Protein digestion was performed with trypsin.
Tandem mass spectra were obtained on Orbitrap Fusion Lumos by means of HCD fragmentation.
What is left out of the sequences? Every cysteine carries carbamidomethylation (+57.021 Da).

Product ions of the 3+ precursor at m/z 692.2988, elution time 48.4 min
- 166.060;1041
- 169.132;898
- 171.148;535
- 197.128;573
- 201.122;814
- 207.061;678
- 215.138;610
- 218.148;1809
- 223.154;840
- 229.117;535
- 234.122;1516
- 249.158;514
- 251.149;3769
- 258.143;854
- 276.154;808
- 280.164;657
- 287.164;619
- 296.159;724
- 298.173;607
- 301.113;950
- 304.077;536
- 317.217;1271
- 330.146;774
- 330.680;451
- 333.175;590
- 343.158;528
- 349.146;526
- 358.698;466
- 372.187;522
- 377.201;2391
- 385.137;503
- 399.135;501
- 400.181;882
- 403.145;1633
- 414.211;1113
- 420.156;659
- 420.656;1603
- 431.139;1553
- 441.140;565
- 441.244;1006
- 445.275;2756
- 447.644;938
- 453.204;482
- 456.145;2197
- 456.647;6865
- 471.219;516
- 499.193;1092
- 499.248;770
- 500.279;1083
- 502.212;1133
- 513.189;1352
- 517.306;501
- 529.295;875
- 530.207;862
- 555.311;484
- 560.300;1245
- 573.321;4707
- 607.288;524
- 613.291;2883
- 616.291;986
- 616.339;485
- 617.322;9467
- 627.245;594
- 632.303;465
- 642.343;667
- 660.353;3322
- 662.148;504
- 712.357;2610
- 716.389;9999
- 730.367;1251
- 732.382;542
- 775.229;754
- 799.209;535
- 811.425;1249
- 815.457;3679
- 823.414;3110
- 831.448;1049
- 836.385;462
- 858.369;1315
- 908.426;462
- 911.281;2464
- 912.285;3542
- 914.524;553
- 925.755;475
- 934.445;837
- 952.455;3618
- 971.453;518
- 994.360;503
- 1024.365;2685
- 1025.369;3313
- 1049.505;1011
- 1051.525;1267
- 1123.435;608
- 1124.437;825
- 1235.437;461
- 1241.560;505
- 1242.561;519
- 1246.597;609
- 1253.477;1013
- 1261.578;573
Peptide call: IHYSQNDLVEYSPVTEK with an iron(III) ion in place of three protons (+52.911 Da) (unlocalised) (confidence 90%)
Observed mass: 2073.875 Da
Peak annotations: 276.154: y2, 377.201: y3, 573.321: y5, 287.164: y5^2, 660.353: y6, 330.680: y6^2, 823.414: y7, 952.455: y8, 1051.525: y9, 251.149: b2, 414.211: b3, 911.281: b7, 456.145: b7^2, 1024.365: b8, 1123.435: b9, 258.143: y2-H2O, 555.311: y5-H2O, 642.343: y6-H2O, 934.445: y8-H2O, 1235.437: b10-NH3, 223.154: a2, 280.164: PVT-H2O internal, 298.173: PVT internal, 1025.369: b8+i, 1124.437: b9+i